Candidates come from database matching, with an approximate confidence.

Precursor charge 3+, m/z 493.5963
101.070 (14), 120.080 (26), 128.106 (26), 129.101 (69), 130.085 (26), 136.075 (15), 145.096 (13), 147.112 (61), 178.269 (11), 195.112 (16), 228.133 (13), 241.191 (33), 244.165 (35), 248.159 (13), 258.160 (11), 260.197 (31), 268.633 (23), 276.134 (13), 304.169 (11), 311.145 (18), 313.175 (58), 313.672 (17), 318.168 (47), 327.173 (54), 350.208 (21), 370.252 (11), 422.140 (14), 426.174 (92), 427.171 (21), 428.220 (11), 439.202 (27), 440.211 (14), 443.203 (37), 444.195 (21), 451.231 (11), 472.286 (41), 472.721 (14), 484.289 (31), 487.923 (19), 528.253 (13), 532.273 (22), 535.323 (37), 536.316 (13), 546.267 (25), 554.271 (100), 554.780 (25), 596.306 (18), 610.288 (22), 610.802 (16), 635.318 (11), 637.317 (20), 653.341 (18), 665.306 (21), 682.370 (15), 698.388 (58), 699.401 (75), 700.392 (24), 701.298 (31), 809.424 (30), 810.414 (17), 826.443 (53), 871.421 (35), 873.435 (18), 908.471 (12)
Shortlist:
- RN[Ammonia-loss]GDKVQYFQIK | 0.70
- another sequence or form | 0.30
Neutral mass: 1477.767 Da
Assigned peaks:
mz,ion
101.070,imm. Q
120.080,imm. F
129.101,y1-H2O
130.085,y1-NH3
136.075,imm. Y
147.112,y1
228.133,int VQ
260.197,y2
268.633,b5-H2O(2+)
276.134,int FQ
311.145,b3
318.168,b6-H2O(2+)
327.173,b6(2+)
426.174,b4
487.923,precursor-NH3(3+)
535.323,y4
546.267,b9(2+)
554.271,b5
610.288,b10(2+)
635.318,b6-H2O
653.341,b6
698.388,y5
809.424,y6-NH3
826.443,y6
908.471,y7-NH3

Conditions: Experimental condition: organism: Saccharomyces cerevisiae. Digestion protease: trypsin. MS/MS fragmentation: HCD.